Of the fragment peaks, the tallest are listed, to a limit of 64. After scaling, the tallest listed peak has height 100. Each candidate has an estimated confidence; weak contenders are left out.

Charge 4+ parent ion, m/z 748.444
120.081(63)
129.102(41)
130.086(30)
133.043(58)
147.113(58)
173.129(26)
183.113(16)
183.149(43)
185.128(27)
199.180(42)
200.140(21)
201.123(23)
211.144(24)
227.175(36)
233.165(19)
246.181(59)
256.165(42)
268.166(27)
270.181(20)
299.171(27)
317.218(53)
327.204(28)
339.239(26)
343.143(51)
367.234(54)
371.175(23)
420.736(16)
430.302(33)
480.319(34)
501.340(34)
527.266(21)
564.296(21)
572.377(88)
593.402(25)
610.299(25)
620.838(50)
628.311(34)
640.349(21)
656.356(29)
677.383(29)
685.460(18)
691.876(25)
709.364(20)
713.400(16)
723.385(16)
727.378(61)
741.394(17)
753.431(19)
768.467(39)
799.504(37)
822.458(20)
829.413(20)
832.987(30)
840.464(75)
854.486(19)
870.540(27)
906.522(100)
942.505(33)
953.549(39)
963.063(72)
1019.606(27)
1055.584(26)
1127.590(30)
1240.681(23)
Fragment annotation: imm. F = 120.081 | y1-H2O = 129.102 | y1-NH3 = 130.086 | imm. C(cam) = 133.043 | y1 = 147.113 | a2 = 173.129 | b2-H2O = 183.113 | int PI-CO = 183.149 | int IA = 185.128 | int LL-CO = 199.180 | b2 = 201.123 | int PI = 211.144 | int LL = 227.175 | y2 = 246.181 | int IAA = 256.165 | int PIG = 268.166 | int IGV = 270.181 | int IAN = 299.171 | y3 = 317.218 | int AALA = 327.204 | b3-H2O = 343.143 | int PIGV = 367.234 | int C[Carbamidomethyl]PI = 371.175 | y4 = 430.302 | int PIGVL = 480.319 | y5 = 501.340 | y6 = 572.377 | int PIGVLL = 593.402 | b6-H2O = 610.299 | b6 = 628.311 | y7 = 685.460 | b7-H2O = 709.364 | b7 = 727.378 | y15++ = 768.467 | y8 = 799.504 | b8-H2O = 822.458 | y16++ = 832.987 | b8 = 840.464 | y9 = 870.540 | y17++ = 906.522 | b9 = 953.549 | y18++ = 963.063 | y19++ = 1019.606
Peptide matches:
1. VTC[Carbamidomethyl]PIGVLLIIFEARPEVIANIAALAVK [99%]
Share of listed intensity explained: 77%
Species: Neurospora crassa

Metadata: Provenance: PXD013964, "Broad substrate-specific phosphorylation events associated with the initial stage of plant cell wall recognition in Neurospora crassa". Taxonomy: Neurospora crassa. Conditions of this sample: strain: FGSC 2489; genotype: wild type; medium: Vogel's salts, pre-grown on 2% sucrose; treatment: glucomannodextrins; dose: 2 mM; time: 2 minute. Cleavage enzyme: trypsin. The instrument was Q Exactive.